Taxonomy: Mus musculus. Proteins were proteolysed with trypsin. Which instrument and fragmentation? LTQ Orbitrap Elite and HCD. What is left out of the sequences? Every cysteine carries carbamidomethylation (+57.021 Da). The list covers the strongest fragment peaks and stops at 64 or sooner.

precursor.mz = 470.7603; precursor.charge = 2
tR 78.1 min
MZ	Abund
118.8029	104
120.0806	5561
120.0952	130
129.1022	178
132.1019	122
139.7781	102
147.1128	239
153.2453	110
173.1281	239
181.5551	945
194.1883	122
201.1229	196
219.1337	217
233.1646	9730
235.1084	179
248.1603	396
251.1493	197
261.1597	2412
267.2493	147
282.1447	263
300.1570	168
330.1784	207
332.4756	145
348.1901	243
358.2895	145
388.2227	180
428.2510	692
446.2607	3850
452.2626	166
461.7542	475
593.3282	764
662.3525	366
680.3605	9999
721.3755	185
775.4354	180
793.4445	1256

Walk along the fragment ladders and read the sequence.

Converting the precursor at m/z 470.7603 (2+) to neutral mass gives 939.506 Da.

y fragments, read from the C-terminus, starting with one water and one proton (19.018):
y1 147.1128: +128.0950 = K
y2 248.1603: +101.0475 = T
y4 446.2607: +198.1004 = a gap that may be P + T (this step gives no order)
y5 593.3282: +147.0675 = F
y6 680.3605: +87.0323 = S
y7 793.4445: +113.0840 = L/I
Going from the last y ion to the whole peptide (MH+): 147.07 = F

b ions in order from the N-terminus, measured from a proton (1.007):
b2 261.1597: +260.1524 = a gap that may be F + L/I (this step gives no order)
b3 348.1901: +87.0304 = S

Result: FLSF<198.1004>TK, incomplete where a mass is shown. L stands for leucine or isoleucine, which have the same mass.

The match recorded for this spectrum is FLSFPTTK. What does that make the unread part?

PT accounts for the 198.1004 gap (calc. 198.100).
The whole peptide comes to 939.507 Da, against 939.506 measured.

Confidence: 99%
Interpreted peaks: {"imm. F": 120.0806, "y_1-H2O": 129.1022, "y_1": 147.1128, "int. LS-CO": 173.1281, "int. LS": 201.1229, "a_2": 233.1646, "int. SF": 235.1084, "y_2": 248.1603, "b_2": 261.1597, "int. PTT-H2O": 282.1447, "int. PTT": 300.1570, "b_3-H2O": 330.1784, "b_3": 348.1901, "y_7-H2O^2": 388.2227, "y_4-H2O": 428.2510, "y_4": 446.2607, "p-H2O^2": 461.7542, "y_5": 593.3282, "y_6-H2O": 662.3525, "y_6": 680.3605, "y_7-H2O": 775.4354, "y_7": 793.4445}